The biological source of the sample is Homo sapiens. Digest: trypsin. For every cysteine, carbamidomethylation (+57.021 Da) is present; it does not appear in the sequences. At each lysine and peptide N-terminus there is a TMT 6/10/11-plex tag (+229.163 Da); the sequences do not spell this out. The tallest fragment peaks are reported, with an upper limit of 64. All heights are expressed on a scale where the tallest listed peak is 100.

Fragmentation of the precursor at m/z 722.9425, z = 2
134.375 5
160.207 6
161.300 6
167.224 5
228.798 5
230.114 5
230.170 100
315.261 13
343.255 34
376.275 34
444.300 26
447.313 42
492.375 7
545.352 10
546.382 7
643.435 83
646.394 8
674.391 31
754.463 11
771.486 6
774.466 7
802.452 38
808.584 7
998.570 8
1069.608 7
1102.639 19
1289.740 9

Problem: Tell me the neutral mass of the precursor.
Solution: A neutral mass of 1443.870 Da follows from (m/z − 1.00728) × 2.

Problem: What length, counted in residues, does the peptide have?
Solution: Length: 9 residues.

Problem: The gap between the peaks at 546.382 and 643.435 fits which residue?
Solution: Difference 97.053, in line with proline (P) (residue mass 97.053).

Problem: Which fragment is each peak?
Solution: {"376.275": "y1 +K", "447.313": "y2 +A", "546.382": "y3 +V", "643.435": "y4 +P", "771.486": "y5 +Q", "1102.639": "y8 +TTE", "343.255": "b1 +L", "444.300": "b2 +T", "545.352": "b3 +T", "674.391": "b4 +E", "802.452": "b5 +Q", "998.570": "b7 +PV", "1069.608": "b8 +A", "754.463": "y5-17", "315.261": "a1", "646.394": "a4", "230.170": "cleaved tag"}

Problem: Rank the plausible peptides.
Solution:
- LTTEQPVAK [0.99]